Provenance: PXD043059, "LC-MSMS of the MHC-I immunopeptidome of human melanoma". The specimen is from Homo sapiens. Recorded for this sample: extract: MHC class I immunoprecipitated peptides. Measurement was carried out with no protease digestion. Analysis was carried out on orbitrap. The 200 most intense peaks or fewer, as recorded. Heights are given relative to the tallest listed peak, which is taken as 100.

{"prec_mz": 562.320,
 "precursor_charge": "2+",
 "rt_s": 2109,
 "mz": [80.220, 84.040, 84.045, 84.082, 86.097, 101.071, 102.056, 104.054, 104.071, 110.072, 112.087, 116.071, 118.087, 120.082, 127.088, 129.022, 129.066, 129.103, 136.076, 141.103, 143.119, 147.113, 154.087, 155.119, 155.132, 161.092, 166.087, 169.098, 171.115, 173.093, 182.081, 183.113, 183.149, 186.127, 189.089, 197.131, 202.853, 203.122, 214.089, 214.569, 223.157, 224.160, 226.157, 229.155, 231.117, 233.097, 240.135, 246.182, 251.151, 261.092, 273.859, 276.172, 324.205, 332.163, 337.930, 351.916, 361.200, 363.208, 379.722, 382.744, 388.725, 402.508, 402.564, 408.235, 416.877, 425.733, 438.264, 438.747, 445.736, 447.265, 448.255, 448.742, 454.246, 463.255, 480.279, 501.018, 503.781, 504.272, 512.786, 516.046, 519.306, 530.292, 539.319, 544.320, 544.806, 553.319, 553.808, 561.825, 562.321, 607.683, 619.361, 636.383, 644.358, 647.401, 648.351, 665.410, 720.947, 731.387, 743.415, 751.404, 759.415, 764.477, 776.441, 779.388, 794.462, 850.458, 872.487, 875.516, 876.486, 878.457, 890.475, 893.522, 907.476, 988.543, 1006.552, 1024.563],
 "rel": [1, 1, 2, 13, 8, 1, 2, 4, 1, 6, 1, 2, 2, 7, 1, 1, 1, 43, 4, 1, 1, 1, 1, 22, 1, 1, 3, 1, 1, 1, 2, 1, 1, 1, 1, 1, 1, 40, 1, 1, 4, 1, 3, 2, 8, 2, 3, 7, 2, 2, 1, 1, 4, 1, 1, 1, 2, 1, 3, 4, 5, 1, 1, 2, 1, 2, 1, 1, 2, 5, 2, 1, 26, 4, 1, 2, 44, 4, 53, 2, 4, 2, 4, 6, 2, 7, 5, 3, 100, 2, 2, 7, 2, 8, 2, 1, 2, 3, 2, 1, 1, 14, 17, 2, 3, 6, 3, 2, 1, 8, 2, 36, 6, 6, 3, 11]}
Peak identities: y1 +V (118.09), y2 +K (246.18), y4 +SF (480.28), y5 +R (636.38), y6 +K (764.48), y6 2+ (382.74), y7 +E (893.52), y7 2+ (447.27), y8 +M (1024.56), y8 2+ (512.79), b2 +VM (231.12), b5 +EKR (644.36), b6 +S (731.39), b7 +F (878.46), b8 +K (1006.55), b8 2+ (503.78), y2-NH3 (229.16), y4-NH3 (463.26), y5-NH3 (619.36), y7-H2O (875.52), y7-NH3 (876.49), y7-H2O 2+ (438.26), y7-NH3 2+ (438.75), y8-NH3 2+ (504.27), b8-H2O (988.54), a2 (203.12), a3 (332.16), a7 (850.46), prec-H2O 2+ (553.32), prec-NH3 2+ (553.81), prec 2+ (562.32), internal-ME-CO (233.10), internal-ME (261.09), internal-FK (276.17), internal-KRSF (519.31), immonium E-H2O (84.05), immonium K-NH3 (84.08), immonium E (102.06), immonium M (104.05), immonium R-NH3 (112.09), immonium F (120.08)
Candidates:
1. VMEKRSFKV | 0.99
Elemental formula: C50H86N14O13S
Monoisotopic mass: 1122.6219 Da
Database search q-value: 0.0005
Source protein: Abasic site processing protein HMCES (HMCES, Q96FZ2)
Protein positions: 102-110
Organism: Homo sapiens
Residues whose order the peaks leave open: none